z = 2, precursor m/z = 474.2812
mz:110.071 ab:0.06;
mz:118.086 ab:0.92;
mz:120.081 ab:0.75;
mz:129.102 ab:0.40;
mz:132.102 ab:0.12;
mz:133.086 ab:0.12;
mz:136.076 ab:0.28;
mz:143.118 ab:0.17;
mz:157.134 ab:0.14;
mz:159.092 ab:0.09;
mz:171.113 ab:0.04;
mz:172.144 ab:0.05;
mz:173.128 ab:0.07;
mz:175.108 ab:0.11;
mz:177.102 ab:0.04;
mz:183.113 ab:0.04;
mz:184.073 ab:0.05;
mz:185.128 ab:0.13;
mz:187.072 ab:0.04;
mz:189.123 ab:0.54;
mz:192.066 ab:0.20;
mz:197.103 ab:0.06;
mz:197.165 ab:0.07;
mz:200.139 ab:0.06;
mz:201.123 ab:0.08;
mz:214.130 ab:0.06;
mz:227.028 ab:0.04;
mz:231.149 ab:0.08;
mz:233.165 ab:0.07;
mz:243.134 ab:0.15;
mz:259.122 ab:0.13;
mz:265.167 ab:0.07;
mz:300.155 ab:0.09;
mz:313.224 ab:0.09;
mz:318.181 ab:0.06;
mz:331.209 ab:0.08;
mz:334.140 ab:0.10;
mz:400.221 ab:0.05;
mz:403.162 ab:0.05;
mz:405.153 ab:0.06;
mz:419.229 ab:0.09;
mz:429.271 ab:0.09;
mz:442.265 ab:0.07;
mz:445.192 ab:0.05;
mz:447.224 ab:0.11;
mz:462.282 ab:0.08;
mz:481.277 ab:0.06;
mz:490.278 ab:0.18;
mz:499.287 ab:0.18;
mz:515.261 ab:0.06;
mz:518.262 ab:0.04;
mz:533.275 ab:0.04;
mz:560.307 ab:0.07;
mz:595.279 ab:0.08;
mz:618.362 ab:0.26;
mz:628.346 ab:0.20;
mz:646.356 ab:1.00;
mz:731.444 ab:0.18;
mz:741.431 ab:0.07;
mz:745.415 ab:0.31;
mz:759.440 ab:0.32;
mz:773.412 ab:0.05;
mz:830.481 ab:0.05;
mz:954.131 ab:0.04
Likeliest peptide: KALEGFIAV
Reliability: confident, 99%
Modifications: none
Formula: C45H74N10O12
Theoretical neutral mass: 946.5488 Da
Error: -1.0 ppm
Explained intensity: 60%
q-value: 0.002
From protein: Endothelial PAS domain-containing protein 1 (EPAS1, Q99814)
Residues: 93-101
Species: Homo sapiens
Observed mass: 946.548 Da
Order taken from the database: K1-A2
Fragment assignments: 646.36 b6, 118.09 y1, 120.08 immonium F, 189.12 y2, 759.44 b7, 618.36 a6, 628.35 b6-H2O, 731.44 a7, 499.29 b5, 243.13 LE internal, 157.13 AL-CO internal, 185.13 AL internal, 447.22 LEGF internal, 334.14 EGF internal, 313.22 b3, 300.16 LEG internal, 741.43 b7-H2O, 442.27 b4, 481.28 b5-H2O, 318.18 GFI internal, 200.14 b2, 830.48 b8, 172.14 a2, 183.11 b2-NH3, 187.07 EG internal, 171.11 y2-H2O

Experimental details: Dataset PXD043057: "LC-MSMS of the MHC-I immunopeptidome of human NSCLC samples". Sample source (organism): Homo sapiens. Sample conditions: material: lung tumor tissue; clinical group: non-small cell lung carcinoma; extract: MHC class I immunoprecipitation (W6/32), eluted peptides. These peptides were analyzed without prior protease digestion. Recorded on orbitrap.